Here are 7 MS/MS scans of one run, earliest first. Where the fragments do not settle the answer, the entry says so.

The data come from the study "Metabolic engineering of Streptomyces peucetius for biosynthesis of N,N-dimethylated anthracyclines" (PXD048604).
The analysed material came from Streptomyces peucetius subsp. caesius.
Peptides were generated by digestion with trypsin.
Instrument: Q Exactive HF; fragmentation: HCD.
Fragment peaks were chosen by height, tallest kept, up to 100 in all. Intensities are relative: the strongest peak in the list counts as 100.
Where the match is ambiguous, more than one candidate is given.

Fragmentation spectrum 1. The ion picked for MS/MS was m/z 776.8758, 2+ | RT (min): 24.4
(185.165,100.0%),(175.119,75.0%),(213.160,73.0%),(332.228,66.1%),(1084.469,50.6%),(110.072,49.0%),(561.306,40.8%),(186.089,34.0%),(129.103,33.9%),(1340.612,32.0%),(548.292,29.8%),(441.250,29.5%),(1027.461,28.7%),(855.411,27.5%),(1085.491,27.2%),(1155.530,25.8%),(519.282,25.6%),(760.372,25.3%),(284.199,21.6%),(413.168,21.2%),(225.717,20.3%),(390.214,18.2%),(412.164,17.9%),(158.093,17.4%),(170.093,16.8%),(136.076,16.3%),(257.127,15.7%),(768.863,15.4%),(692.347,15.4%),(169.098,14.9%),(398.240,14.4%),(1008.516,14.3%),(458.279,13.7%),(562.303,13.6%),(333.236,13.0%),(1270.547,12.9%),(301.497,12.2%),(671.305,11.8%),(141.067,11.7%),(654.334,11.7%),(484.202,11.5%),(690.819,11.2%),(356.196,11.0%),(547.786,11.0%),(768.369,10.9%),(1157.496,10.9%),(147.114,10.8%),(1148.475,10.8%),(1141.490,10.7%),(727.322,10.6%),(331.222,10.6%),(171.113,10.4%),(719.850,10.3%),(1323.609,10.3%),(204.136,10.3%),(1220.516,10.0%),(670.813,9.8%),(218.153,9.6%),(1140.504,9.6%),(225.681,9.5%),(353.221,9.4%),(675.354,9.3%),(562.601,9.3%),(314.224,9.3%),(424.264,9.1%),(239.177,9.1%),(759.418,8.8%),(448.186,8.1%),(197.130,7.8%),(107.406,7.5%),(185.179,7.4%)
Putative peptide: IVANAGGDYMGGDK(cam)K
How sure: 75%
Competing matches: none of these, probability 25%
Assignments: 129.103 y1-H2O, 136.076 immonium Y, 147.114 y1, 185.165 a2, 186.089 int(AGG), 213.160 b2, 257.127 int(ANA), 284.199 b3, 314.224 y2-H2O, 332.228 y2, 356.196 int(VANA), 398.240 b4, 561.306 y5, 670.813 y13 2+, 692.347 y6, 768.369 precursor-NH3 2+, 768.863 precursor-NH3 2+ iso1, 855.411 y7, 1027.461 y9, 1084.469 y10, 1155.530 y11, 1340.612 y13

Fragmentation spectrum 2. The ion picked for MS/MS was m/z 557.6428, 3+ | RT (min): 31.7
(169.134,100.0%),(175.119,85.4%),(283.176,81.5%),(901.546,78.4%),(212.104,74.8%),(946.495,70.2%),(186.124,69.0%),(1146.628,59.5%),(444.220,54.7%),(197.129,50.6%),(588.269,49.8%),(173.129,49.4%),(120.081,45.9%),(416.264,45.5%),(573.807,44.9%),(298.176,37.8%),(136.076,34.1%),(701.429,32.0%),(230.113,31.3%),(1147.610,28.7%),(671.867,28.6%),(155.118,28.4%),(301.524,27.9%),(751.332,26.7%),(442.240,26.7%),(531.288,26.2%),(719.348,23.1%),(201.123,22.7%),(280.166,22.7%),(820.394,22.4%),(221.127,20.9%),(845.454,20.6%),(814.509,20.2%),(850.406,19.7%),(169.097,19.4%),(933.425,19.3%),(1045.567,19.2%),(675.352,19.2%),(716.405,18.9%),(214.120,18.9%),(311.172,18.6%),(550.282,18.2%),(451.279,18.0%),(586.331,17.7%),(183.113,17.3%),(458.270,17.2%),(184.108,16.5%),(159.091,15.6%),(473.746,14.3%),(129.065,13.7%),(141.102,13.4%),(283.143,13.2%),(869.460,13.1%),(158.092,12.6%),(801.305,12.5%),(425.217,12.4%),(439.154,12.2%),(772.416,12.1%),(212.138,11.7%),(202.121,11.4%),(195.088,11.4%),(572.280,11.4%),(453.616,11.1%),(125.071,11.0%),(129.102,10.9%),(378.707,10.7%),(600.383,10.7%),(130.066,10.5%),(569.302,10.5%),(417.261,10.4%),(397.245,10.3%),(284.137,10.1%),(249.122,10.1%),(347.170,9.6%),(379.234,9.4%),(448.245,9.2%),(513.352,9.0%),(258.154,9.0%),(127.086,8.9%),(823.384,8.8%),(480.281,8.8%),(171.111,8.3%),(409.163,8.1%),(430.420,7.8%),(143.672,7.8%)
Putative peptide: AGTVPVTVTEK(cam)DGALR
How sure: 75%
Competing matches: none of these, probability 25%
Assignments: 129.065 b2, 158.092 y1-NH3, 175.119 y1, 202.121 a3, 212.104 b3-H2O, 230.113 b3, 280.166 int(TVP-H2O), 298.176 int(TVP), 311.172 b4-H2O, 397.245 int(TVPV), 416.264 y4, 473.746 y8 2+, 531.288 y5, 573.807 y10 2+, 671.867 y12 2+, 716.405 y6, 845.454 y7, 946.495 y8, 1045.567 y9, 1146.628 y10

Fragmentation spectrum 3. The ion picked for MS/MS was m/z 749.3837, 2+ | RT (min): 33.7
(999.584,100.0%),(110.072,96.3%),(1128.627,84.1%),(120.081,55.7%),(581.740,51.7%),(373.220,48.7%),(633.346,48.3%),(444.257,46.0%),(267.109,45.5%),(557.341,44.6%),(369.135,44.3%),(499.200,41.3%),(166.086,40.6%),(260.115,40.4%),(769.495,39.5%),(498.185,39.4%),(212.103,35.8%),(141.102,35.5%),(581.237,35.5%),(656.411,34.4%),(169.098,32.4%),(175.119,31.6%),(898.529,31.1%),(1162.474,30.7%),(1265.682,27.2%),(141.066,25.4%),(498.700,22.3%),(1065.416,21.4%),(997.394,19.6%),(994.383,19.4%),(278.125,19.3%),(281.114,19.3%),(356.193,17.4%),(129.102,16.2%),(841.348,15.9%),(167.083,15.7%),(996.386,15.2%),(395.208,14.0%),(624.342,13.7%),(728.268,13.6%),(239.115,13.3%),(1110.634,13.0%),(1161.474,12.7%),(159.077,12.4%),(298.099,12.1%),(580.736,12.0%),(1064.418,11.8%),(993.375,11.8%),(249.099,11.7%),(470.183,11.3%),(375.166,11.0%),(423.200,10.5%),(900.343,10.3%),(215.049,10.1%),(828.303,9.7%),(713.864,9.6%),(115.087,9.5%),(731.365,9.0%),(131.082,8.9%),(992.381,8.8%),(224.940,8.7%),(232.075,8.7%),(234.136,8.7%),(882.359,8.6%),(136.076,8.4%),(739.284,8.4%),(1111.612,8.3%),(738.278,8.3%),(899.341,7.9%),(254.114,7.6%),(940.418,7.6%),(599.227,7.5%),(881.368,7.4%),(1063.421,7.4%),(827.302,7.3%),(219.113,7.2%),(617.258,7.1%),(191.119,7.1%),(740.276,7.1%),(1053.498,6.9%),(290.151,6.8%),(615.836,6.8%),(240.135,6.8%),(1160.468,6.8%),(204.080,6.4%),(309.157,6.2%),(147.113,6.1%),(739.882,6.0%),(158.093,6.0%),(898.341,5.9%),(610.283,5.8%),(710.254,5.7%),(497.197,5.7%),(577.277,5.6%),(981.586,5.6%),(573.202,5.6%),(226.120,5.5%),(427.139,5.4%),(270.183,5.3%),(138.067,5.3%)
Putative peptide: AC(cam)HETELVLAPTR isolated at M+1
How sure: 99%
Competing matches: none in contention
Mods: carbamidomethylation on C2; Cleavages seen: 10 of 12; Order taken from the database: A1-C2, P11-T12
Assignments: 110.072 immonium H, 141.102 int(AP-CO), 158.093 y1-NH3, 169.098 int(AP), 175.119 y1, 204.080 a2, 232.075 b2, 239.115 int(HE-CO), 249.099 int(HE-H2O), 267.109 int(HE), 298.099 int(C(cam)H), 356.193 y3-NH3, 369.135 b3, 373.220 y3, 427.139 int(C(cam)HE), 444.257 y4, 497.197 int(HETE), 557.341 y5, 599.227 b5, 624.342 y11-H2O 2+, 633.346 y11 2+, 656.411 y6, 710.254 b6-H2O, 728.268 b6, 739.882 precursor-H2O 2+, 769.495 y7, 841.348 b7, 898.529 y8, 940.418 b8, 999.584 y9, 1053.498 b9, 1111.612 y10-NH3, 1128.627 y10, 1265.682 y11

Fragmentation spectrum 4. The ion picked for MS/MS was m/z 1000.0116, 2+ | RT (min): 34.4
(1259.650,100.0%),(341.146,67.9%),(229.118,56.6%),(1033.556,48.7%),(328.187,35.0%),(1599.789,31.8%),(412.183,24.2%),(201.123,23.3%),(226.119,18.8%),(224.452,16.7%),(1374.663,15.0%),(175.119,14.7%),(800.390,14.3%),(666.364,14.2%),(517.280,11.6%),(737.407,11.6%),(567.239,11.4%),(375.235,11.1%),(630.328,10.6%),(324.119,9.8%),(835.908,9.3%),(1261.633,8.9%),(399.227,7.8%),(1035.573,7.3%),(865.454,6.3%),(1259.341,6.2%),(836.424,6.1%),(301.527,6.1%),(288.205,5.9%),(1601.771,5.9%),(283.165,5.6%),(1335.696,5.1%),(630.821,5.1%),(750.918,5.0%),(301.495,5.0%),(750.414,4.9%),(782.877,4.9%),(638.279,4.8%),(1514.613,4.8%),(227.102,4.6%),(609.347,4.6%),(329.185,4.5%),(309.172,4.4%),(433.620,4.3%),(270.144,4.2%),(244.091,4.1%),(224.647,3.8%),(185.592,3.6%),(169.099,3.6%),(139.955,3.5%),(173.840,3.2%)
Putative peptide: DLVAPQDPEPAQAGPHSLR isolated at M+1
How sure: 99%
Competing matches: none in contention
Mods: none; Cleavages seen: 14 of 18; Order taken from the database: D1-L2, P5-Q6, P10-A11, P15-H16
Assignments: 169.099 int(AP), 175.119 y1, 201.123 a2, 226.119 int(PQ), 227.102 int(PE), 229.118 b2, 244.091 int(QD), 288.205 y2, 328.187 b3, 341.146 int(PQD), 375.235 y3, 399.227 b4, 412.183 int(APQD), 517.280 y10 2+, 567.239 int(PQDPE), 609.347 y5, 630.328 y12 2+, 666.364 y6, 737.407 y7, 800.390 y15 2+, 835.908 y16 2+, 836.424 b8, 865.454 y8, 1033.556 y10, 1259.650 y12, 1374.663 y13, 1599.789 y15

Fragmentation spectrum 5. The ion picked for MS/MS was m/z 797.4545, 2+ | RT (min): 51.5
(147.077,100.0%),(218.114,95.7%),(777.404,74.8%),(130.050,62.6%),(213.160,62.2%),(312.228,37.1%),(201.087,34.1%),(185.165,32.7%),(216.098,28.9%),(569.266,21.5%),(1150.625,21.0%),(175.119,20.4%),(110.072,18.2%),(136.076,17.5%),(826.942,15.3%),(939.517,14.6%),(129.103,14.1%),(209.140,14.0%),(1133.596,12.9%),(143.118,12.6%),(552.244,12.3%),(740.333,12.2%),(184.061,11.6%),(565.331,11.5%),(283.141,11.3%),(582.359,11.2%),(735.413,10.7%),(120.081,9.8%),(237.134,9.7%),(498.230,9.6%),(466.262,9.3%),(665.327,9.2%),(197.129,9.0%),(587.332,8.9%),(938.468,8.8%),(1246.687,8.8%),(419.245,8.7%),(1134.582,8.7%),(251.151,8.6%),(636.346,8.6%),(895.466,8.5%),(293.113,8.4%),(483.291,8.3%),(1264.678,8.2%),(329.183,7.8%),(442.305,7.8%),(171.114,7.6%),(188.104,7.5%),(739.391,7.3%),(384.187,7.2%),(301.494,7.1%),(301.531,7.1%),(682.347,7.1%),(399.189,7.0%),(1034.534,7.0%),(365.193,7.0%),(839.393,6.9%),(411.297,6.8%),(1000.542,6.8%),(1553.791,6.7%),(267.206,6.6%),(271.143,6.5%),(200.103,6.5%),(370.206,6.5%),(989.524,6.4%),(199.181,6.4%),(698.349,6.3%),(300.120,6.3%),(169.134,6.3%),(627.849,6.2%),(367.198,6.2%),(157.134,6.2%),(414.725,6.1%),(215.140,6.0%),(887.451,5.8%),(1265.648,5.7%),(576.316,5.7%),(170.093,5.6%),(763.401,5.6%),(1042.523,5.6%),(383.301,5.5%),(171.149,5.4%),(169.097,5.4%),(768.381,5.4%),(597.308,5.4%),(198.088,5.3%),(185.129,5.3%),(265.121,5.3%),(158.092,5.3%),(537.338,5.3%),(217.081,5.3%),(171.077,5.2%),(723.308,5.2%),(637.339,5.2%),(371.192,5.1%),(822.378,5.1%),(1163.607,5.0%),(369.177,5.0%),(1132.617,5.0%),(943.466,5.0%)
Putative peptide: VLVVGNPANTNALIAQ
How sure: 90%
Competing matches: none in contention
Mods: none; Cleavages seen: 7 of 15; Order taken from the database: V1-L2, G5-N6, P7-A12
Assignments: 130.050 y1-NH3, 147.077 y1, 157.134 int(AL-CO), 169.097 int(PA), 185.129 int(AL), 185.165 a2, 188.104 int(NT-CO), 198.088 int(NT-H2O), 200.103 y2-H2O, 201.087 y2-NH3, 213.160 b2, 216.098 int(NT), 218.114 y2, 271.143 int(VGN), 283.141 int(NPA), 312.228 b3, 370.206 int(VVGN), 383.301 a4, 384.187 int(PANT), 411.297 b4, 498.230 int(PANTN), 565.331 b6-NH3, 569.266 int(PANTNA), 582.359 b6, 1132.617 b12-H2O, 1133.596 b12-NH3, 1150.625 b12, 1246.687 b13-NH3, 1264.678 y13-H2O, 1265.648 y13-NH3

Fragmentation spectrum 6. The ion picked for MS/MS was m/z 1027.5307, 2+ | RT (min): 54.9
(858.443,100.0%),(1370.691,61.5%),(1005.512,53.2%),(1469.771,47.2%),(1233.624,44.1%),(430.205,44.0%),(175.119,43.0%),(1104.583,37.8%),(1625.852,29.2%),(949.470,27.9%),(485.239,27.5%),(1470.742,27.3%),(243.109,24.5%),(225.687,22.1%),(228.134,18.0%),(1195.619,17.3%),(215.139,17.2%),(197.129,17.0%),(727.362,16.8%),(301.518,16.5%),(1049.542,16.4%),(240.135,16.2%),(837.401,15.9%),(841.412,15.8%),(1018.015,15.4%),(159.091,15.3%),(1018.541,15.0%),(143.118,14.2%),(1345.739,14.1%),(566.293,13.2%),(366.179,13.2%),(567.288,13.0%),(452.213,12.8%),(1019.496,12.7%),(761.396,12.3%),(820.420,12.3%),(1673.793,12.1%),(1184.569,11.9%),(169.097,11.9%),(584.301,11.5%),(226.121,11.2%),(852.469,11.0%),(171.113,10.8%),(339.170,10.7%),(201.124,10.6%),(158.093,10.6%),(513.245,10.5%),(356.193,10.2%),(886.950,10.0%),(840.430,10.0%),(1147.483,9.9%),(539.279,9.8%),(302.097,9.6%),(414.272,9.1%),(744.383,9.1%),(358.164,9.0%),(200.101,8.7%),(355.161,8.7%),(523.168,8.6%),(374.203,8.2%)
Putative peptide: ELNQVVHEVFPPNEVFR isolated at M+1
How sure: 99%
Competing matches: none in contention
Mods: none; Cleavages seen: 9 of 16; Order taken from the database: E1-Q4, P12-F16
Assignments: 158.093 y1-NH3, 175.119 y1, 215.139 a2, 228.134 int(LN), 243.109 int(NQ), 339.170 b3-H2O, 356.193 int(LNQ), 366.179 int(VHE), 485.239 b4, 513.245 int(HEVF), 566.293 b5-H2O, 584.301 b5, 761.396 y6, 820.420 b7, 840.430 y7-H2O, 841.412 y7-NH3, 858.443 y7, 949.470 b8, 1005.512 y8, 1018.015 precursor-H2O 2+, 1104.583 y9, 1195.619 b10, 1233.624 y10, 1370.691 y11, 1469.771 y12

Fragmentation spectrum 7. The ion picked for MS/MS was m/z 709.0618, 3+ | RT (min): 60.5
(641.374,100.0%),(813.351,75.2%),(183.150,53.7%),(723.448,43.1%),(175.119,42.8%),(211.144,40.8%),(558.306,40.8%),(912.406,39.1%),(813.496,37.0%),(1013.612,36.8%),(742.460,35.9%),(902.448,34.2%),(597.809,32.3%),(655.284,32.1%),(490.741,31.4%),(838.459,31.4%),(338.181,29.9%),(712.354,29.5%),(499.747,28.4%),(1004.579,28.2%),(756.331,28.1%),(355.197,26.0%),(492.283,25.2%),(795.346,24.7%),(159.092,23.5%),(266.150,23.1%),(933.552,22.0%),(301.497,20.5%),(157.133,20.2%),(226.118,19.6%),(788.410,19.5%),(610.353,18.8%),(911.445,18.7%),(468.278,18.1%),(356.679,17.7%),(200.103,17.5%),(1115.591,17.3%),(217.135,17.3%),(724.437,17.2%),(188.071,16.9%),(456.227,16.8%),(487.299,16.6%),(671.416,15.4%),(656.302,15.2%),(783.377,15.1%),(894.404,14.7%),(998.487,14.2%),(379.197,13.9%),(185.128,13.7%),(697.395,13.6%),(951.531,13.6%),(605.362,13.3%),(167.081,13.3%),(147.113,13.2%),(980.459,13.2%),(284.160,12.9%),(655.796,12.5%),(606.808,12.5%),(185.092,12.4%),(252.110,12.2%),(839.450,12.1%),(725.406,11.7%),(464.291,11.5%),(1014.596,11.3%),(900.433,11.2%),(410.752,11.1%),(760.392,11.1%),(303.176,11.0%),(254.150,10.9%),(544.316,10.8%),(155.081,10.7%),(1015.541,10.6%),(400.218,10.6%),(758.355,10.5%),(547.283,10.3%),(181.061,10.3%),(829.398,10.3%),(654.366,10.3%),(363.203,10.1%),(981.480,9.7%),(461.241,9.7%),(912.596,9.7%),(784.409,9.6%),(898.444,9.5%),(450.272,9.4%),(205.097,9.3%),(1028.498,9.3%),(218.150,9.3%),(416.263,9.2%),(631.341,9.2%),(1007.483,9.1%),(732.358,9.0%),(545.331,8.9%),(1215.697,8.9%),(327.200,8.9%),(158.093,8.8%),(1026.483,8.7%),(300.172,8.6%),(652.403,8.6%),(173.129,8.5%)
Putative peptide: RHFGVDAQSITVAALAQLAR isolated at M+1
How sure: 99%
Competing matches: none in contention
Mods: none; Cleavages seen: 11 of 19; Order taken from the database: R1-D6, L15-A16, Q17-A19
Assignments: 158.093 y1-NH3, 175.119 y1, 327.200 int(AALA), 356.679 b6 2+, 400.218 int(AQSI), 456.227 b8 2+, 487.299 y4, 490.741 b9-H2O 2+, 499.747 b9 2+, 547.283 b10-H2O 2+, 597.809 b11-H2O 2+, 606.808 b11 2+, 671.416 y6, 712.354 b6, 742.460 y7, 783.377 b7, 813.496 y8, 911.445 b8, 980.459 b9-H2O, 998.487 b9, 1013.612 y10